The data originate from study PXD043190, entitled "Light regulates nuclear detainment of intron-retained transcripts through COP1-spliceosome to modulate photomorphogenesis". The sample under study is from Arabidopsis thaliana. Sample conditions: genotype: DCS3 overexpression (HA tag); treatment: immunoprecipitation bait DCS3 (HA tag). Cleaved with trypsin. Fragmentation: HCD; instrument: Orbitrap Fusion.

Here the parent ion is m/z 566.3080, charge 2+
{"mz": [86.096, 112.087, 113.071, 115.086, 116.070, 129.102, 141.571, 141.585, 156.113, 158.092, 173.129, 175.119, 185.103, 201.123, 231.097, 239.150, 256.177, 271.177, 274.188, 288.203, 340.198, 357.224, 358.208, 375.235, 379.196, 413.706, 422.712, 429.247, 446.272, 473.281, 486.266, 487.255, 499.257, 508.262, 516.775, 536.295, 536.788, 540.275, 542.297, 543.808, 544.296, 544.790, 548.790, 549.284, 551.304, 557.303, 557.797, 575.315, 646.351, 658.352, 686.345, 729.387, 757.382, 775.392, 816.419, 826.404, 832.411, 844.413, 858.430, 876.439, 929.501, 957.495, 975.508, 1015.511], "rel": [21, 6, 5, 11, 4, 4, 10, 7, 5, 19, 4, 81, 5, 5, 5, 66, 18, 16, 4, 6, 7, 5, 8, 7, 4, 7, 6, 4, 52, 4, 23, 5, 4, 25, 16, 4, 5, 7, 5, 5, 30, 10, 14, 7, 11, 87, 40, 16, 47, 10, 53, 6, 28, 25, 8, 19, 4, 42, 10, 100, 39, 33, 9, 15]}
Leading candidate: VRTEAEASLR [99%]
Formula: C46H82N16O17; Backbone bonds with an ion: 9 of 9; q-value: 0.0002; Precursor neutral mass: 1130.601 Da; Order not shown by the fragments: none
Fragment assignments:
* 86.096 = immonium L/I
* 112.087 = immonium R-17
* 158.092 = y1-17
* 173.129 = internal-SL-28
* 175.119 = y1
* 201.123 = internal-SL
* 231.097 = internal-TE
* 239.150 = b2-17
* 256.177 = b2
* 271.177 = y2-17
* 288.203 = y2
* 340.198 = b3-17
* 357.224 = b3
* 358.208 = y3-17
* 375.235 = y3
* 379.196 = b7^2+
* 413.706 = b8-18^2+
* 422.712 = b8^2+
* 429.247 = y4-17
* 446.272 = y4
* 486.266 = b4
* 508.262 = y9-17^2+
* 516.775 = y9^2+
* 540.275 = b5-17
* 557.303 = b5
* 557.797 = parent-17^2+
* 575.315 = y5
* 646.351 = y6
* 658.352 = a6
* 686.345 = b6
* 729.387 = a7
* 757.382 = b7
* 775.392 = y7
* 816.419 = a8
* 826.404 = b8-18
* 844.413 = b8
* 858.430 = y8-18
* 876.439 = y8
* 929.501 = a9
* 957.495 = b9
* 1015.511 = y9-17